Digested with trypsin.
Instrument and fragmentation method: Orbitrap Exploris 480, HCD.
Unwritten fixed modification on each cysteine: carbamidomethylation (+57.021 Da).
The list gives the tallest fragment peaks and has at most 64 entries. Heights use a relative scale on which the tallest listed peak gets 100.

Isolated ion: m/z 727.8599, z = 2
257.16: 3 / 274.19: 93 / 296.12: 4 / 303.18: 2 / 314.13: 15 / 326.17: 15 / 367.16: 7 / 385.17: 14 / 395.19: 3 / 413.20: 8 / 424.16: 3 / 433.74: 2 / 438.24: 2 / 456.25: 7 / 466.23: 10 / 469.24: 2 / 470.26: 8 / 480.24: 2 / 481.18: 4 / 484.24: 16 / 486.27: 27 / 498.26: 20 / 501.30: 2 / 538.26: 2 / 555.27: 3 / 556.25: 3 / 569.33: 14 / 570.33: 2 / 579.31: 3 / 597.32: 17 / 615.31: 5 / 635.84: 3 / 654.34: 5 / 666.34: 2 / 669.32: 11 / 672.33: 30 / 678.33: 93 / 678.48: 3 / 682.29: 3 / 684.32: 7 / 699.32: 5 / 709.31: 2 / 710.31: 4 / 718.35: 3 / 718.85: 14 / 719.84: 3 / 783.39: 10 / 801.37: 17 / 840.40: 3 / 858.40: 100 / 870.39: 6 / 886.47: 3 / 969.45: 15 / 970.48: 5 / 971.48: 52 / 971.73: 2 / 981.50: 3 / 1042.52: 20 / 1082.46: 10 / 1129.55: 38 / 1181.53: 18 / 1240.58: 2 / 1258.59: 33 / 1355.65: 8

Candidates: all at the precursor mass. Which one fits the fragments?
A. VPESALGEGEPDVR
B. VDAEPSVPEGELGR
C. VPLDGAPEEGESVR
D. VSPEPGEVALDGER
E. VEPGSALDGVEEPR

Chosen: A (VPESALGEGEPDVR).

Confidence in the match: 99%
Peak labels:
* 257.16 = y2-NH3
* 274.19 = y2
* 296.12 = internal-PES-H2O
* 314.13 = internal-PES
* 326.17 = b3
* 385.17 = internal-PESA
* 395.19 = b4-H2O
* 413.20 = b4
* 456.25 = a5
* 466.23 = b5-H2O
* 469.24 = y4-NH3
* 484.24 = b5
* 486.27 = y4
* 498.26 = internal-PESAL
* 569.33 = a6
* 579.31 = b6-H2O
* 597.32 = b6
* 615.31 = y5
* 669.32 = y13-H2O(2+)
* 672.33 = y6
* 678.33 = y13(2+)
* 718.85 = precursor-H2O(2+)
* 783.39 = b8
* 801.37 = y7
* 858.40 = y8
* 969.45 = b10
* 971.48 = y9
* 1042.52 = y10
* 1129.55 = y11
* 1181.53 = b12
* 1240.58 = y12-H2O
* 1258.59 = y12
* 1355.65 = y13